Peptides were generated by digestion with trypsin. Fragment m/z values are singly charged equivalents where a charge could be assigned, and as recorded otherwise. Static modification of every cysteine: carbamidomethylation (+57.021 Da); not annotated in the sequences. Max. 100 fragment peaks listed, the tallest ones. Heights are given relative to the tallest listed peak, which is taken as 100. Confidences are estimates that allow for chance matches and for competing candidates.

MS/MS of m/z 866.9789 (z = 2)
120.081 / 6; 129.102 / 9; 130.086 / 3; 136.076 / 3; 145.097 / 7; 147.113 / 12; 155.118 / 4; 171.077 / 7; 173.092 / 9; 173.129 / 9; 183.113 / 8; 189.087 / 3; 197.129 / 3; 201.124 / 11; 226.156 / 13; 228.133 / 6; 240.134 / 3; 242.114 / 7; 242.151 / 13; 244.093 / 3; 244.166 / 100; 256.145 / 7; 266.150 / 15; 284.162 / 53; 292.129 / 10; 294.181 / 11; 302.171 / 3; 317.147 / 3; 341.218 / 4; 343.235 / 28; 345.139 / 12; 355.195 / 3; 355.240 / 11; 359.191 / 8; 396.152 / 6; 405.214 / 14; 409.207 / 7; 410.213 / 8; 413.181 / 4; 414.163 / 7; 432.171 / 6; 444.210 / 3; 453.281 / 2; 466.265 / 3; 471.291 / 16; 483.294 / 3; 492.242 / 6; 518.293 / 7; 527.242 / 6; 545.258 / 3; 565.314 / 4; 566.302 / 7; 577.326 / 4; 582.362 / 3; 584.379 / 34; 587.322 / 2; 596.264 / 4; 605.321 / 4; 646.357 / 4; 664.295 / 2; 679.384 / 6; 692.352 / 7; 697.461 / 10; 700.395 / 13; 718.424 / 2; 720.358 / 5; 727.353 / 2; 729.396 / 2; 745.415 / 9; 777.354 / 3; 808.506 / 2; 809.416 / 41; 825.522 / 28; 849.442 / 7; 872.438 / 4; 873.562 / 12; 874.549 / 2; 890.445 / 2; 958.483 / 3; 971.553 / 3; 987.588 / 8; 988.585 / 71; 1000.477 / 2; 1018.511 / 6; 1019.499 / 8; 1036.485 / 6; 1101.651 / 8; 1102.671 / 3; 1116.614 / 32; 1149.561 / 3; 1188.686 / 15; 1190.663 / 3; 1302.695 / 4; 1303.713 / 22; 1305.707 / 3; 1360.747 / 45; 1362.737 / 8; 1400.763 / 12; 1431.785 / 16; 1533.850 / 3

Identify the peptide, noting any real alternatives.
LSTAGDSLYQILQVPK [99%]

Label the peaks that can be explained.
147.113 is y1 +K, 244.166 is y2 +P, 343.235 is y3 +V, 471.291 is y4 +Q, 584.379 is y5 +L, 697.461 is y6 +I, 825.522 is y7 +Q, 988.585 is y8 +Y, 1188.686 is y10 +SL, 1303.713 is y11 +D, 1360.747 is y12 +G, 1431.785 is y13 +A, 201.124 is b2 +LS, 302.171 is b3 +T, 545.258 is b6 +AGD, 1036.485 is b10, 129.102 is y1-H2O, 130.086 is y1-NH3, 226.156 is y2-H2O, 453.281 is y4-H2O, 971.553 is y8-NH3, 183.113 is b2-H2O, 284.162 is b3-H2O, 355.195 is b4-H2O, 527.242 is b6-H2O, 727.353 is b8-H2O, 173.129 is a2, 145.097 is int(TA-CO), 171.077 is int(ST-H2O), 173.092 is int(TA), 189.087 is int(ST), 197.129 is int(VP), 228.133 is int(QV), 242.151 is int(QI), 244.093 is int(AGD), 292.129 is int(YQ), 317.147 is int(STAG), 341.218 is int(LQV), 345.139 is int(TAGD), 405.214 is int(LYQ), 483.294 is int(QILQ), 136.076 is immonium Y

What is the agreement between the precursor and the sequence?
The calculated m/z is 866.9776, so the error is +1.5 ppm.

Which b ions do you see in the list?
b2, b3, b6 and b10.

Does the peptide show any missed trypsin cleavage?
No site was missed.